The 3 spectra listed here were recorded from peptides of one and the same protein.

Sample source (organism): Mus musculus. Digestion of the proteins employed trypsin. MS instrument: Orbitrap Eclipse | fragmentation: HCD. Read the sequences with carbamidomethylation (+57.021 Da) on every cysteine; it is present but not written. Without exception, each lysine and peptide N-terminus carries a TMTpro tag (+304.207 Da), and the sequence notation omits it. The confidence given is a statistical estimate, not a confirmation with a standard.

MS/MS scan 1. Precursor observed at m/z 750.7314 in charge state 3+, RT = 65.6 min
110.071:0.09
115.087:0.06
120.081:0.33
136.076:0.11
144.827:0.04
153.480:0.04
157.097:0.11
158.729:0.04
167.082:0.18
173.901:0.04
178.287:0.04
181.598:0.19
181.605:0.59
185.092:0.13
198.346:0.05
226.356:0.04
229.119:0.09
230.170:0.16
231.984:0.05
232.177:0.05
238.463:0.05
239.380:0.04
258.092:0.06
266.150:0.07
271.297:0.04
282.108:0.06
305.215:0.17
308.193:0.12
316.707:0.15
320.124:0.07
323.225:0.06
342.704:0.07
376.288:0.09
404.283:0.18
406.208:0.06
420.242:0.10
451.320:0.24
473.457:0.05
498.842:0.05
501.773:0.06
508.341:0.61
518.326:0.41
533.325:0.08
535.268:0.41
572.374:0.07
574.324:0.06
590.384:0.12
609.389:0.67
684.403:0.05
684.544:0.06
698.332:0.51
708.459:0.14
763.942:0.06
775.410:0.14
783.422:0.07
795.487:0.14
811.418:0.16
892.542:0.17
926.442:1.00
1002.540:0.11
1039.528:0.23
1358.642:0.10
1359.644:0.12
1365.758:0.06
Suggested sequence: DDYLDLFGDPSVTGK (confidence 0.99)
Ions assigned:
* 926.442 = b5
* 609.389 = y3
* 508.341 = y2
* 698.332 = b3
* 535.268 = b2
* 120.081 = imm F
* 451.320 = y1
* 1039.528 = b6
* 167.082 = int(PS-H2O)
* 892.542 = y6
* 305.215 = tag ion
* 811.418 = b4
* 795.487 = y5
* 708.459 = y4
* 185.092 = int(PS)
* 1359.644 = b9 isotope
* 136.076 = imm Y
* 157.097 = int(PS-CO)
* 420.242 = b1
* 1358.642 = b9
* 229.119 = int(LD)
* 320.124 = int(FGD)
* 783.422 = a4

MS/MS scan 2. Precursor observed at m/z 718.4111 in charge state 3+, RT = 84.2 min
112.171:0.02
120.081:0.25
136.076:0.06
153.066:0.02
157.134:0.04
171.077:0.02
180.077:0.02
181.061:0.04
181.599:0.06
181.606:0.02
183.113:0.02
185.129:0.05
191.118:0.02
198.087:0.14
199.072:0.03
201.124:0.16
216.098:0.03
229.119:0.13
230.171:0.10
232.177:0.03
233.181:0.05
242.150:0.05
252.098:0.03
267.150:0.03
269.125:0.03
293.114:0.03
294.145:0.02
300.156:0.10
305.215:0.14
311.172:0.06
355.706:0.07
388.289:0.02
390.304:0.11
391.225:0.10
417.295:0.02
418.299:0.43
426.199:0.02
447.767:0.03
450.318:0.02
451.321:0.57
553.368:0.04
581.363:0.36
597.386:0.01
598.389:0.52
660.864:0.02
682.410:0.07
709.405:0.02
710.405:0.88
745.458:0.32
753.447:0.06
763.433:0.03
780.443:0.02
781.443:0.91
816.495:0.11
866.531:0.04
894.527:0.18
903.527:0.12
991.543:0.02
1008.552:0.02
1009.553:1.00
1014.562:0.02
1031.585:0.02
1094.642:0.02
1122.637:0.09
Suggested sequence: LYEALDLQSAFFK (confidence 0.99)
Ions assigned:
* 1009.553 = b6
* 781.443 = b4
* 710.405 = b3
* 451.321 = y1
* 598.389 = y2
* 418.299 = b1
* 581.363 = b2
* 745.458 = y3
* 120.081 = imm F
* 894.527 = b5
* 201.124 = int(LD-CO)
* 198.087 = int(QS-H2O)
* 305.215 = tag ion
* 229.119 = int(LD)
* 903.527 = y5
* 816.495 = y4
* 390.304 = a1
* 300.156 = int(ALD)
* 1122.637 = b7
* 682.410 = a3
* 136.076 = imm Y
* 753.447 = a4
* 185.129 = int(AL)
* 242.150 = int(LQ)
* 157.134 = int(AL-CO)
* 553.368 = a2
* 866.531 = a5
* 763.433 = b4-H2O
* 216.098 = int(QS)
* 293.114 = int(YE)
* 991.543 = b6-H2O
* 1094.642 = a7
* 1031.585 = y6
* 1014.562 = y6-NH3

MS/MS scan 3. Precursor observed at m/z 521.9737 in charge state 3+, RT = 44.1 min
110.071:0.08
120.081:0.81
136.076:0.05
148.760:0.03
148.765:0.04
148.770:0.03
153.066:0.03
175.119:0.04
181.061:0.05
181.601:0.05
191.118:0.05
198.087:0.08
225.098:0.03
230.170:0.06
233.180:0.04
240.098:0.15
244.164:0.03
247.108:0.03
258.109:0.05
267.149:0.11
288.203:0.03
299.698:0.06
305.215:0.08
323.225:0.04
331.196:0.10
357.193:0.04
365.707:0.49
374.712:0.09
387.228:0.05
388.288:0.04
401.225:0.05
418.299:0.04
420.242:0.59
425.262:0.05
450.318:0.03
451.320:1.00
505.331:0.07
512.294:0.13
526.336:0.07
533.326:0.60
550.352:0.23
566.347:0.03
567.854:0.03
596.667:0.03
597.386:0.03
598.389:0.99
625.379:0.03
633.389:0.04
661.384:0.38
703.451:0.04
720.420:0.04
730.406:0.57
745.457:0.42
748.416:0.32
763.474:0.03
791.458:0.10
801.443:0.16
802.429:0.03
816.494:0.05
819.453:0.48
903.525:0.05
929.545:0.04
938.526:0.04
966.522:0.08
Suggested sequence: DLQSAFFK (confidence 0.99)
Ions assigned:
* 451.320 = y1
* 598.389 = y2
* 120.081 = imm F
* 533.326 = b2
* 420.242 = b1
* 730.406 = b4-H2O
* 819.453 = b5
* 745.457 = y3
* 661.384 = b3
* 748.416 = b4
* 801.443 = b5-H2O
* 791.458 = a5
* 305.215 = tag ion
* 966.522 = b6
* 505.331 = a2
* 299.698 = y2++
* 903.525 = y5
* 816.494 = y4
* 633.389 = a3
* 938.526 = a6
* 720.420 = a4
* 802.429 = b5-NH3

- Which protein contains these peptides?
  Farnesyl pyrophosphate synthase (Fdps, Q920E5).

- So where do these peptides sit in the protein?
  DDYLDLFGDPSVTGK (243-257), LYEALDLQSAFFK (304-316), DLQSAFFK (309-316).

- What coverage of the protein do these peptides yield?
  The peptides include 28 of the 353 residues of the protein (8%).